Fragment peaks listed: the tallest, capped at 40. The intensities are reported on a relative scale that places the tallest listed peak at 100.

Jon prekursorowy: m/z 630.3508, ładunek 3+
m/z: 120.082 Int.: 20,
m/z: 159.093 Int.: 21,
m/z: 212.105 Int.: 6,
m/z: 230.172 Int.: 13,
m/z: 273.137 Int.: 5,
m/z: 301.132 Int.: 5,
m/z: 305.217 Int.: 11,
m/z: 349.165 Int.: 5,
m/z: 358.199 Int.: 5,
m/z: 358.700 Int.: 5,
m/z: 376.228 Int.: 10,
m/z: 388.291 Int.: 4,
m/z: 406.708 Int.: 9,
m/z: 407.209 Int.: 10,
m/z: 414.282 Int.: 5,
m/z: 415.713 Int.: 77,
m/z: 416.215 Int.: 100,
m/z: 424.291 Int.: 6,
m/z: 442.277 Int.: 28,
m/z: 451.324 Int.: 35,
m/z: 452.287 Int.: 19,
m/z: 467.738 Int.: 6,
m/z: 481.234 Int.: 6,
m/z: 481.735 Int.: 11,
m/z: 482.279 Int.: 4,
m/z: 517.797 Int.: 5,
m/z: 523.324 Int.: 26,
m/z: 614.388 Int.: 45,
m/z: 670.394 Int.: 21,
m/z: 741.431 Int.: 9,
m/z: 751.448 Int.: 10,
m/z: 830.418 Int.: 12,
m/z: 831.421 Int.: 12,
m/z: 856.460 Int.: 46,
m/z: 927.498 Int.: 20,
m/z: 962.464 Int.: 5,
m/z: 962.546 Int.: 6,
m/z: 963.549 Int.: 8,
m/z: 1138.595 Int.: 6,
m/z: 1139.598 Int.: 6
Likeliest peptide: [TMTpro]-FAFADAPNHYK[TMTpro] 0.99
Formula: C77[13C]14H131N17[15N]4O22
Calculated mass: 1888.0129 Da
Precursor error: +9.4 ppm
Protein match: TBC1 domain family member 22A (Tbc1d22a, Q8R5A6)
Organism: Mus musculus
Measured neutral mass: 1888.031 Da
Fragment annotation: 120.082 = F immonium; 212.105 = internal PN; 273.137 = internal HY-CO; 301.132 = internal HY; 305.217 = tag ion; 349.165 = internal PNH; 376.228 = y3²⁺; 424.291 = a1; 451.324 = y1; 452.287 = b1; 523.324 = b2; 614.388 = y2; 670.394 = b3; 741.431 = b4; 751.448 = y3; 856.460 = b5; 927.498 = b6; 962.546 = y5; 1138.595 = b8; 1139.598 = b8 M+1

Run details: The sample under study is from Mus musculus. Experimental condition: run type: fraction series; material: neocortex; fraction: basic pH fraction 20. Digestion enzyme: trypsin. Measured on Orbitrap Exploris 480 (HCD).